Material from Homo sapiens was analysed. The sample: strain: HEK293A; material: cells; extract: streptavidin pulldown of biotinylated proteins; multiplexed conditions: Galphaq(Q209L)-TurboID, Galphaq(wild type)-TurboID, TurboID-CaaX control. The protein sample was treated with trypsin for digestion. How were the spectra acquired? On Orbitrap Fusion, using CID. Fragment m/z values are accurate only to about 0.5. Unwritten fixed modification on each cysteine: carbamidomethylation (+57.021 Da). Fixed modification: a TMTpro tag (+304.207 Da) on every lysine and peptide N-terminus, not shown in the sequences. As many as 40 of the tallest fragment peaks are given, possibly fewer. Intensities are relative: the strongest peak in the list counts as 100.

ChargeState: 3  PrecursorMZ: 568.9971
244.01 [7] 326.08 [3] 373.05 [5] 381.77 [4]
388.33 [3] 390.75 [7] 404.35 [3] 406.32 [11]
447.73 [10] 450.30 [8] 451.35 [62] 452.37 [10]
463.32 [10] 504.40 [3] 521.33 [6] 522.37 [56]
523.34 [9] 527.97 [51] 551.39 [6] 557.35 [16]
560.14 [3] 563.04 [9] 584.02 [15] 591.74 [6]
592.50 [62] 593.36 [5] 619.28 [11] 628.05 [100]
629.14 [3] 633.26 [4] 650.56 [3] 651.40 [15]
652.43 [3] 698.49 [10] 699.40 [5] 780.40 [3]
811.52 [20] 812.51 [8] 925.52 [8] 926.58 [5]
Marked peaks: 451.35 y1 +K | 522.37 y2 +A | 651.40 y3 +E | 780.40 y4 +E | 390.75 y4++ | 447.73 y5++ +N | 404.35 b1 +V | 551.39 b2 +F | 698.49 b3 +F | 811.52 b4 +I | 406.32 b4++ | 925.52 b5 +N | 463.32 b5++ | 527.97 b6++ +E | 592.50 b7++ +E | 628.05 b8++ +A | 381.77 y4-H2O++ | 563.04 precursor-H2O+++ | 452.37 y1 M+1 | 652.43 y3 M+1 | 699.40 b3 M+1 | 812.51 b4 M+1 | 926.58 b5 M+1
Proposed sequence: VFFINEEAK
Probability: 99%
Modifications: only the fixed ones
Molecular formula: C68[13C]14H127N13[15N]4O21
Theoretical neutral mass: 1703.9744 Da
Precursor error: -2.9 ppm
Explained intensity: 81%
Backbone bonds with an ion: 8 of 8
From protein: Pleckstrin homology domain-containing family A member 5 (PLEKHA5, Q9HAU0)
Species: Homo sapiens
Measured neutral mass: 1703.969 Da